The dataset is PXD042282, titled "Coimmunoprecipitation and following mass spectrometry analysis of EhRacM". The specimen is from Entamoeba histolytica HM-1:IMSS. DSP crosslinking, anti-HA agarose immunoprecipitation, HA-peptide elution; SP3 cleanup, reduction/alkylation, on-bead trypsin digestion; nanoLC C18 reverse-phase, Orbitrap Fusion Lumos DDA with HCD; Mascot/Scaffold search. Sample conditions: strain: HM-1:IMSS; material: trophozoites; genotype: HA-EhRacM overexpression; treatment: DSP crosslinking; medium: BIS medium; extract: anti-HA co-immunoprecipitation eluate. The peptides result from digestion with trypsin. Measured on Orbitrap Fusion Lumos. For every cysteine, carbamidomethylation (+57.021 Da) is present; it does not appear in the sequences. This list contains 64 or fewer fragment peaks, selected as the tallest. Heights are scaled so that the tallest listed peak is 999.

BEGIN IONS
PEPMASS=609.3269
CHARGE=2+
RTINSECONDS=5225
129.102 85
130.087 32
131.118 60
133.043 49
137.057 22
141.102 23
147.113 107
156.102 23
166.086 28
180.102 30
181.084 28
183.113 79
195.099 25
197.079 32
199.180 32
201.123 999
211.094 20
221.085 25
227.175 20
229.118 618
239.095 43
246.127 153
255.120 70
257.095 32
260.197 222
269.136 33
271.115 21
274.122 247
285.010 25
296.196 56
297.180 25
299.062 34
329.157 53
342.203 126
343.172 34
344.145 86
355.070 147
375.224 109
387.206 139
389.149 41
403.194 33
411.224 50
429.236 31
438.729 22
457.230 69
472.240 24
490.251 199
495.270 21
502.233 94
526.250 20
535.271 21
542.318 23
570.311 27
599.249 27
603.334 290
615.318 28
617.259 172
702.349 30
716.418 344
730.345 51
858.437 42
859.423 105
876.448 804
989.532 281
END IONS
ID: DLICLLDDLK [99%]
PTMs: only the fixed ones
Molecular formula: C53H92N12O18S
Calculated monoisotopic mass: 1216.6373 Da
Precursor error: +1.6 ppm
Intensity explained: 78%
Backbone bonds with an ion: 8 of 9
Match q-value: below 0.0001
Source protein: TLDc domain-containing protein (EHI_155720, C4LWC1)
Precursor neutral mass: 1216.639 Da
Stretches of unproven order: D1-L2
What each peak is: a(2)+ = 201.12; y(7)+ = 876.45; b(2)+ = 229.12; y(6)+ = 716.42; y(5)+ = 603.33; y(8)+ = 989.53; int. IC = 274.12; y(2)+ = 260.20; y(4)+ = 490.25; int. IC-CO = 246.13; int. LIC = 387.21; b(3)+ = 342.20; y(3)+ = 375.22; y(1)+ = 147.11; y(7)-NH3+ = 859.42; b(4)+ = 502.23; int. LDD = 344.15; y(1)-H2O+ = 129.10; int. LLDD = 457.23; Imm-C(cam) = 133.04; y(7)-H2O+ = 858.44; y(1)-NH3+ = 130.09; int. LI-CO = 199.18; b(5)+ = 615.32; y(4)-H2O+ = 472.24; y(7)++ = 438.73; y(8)++ = 495.27; int. LI = 227.18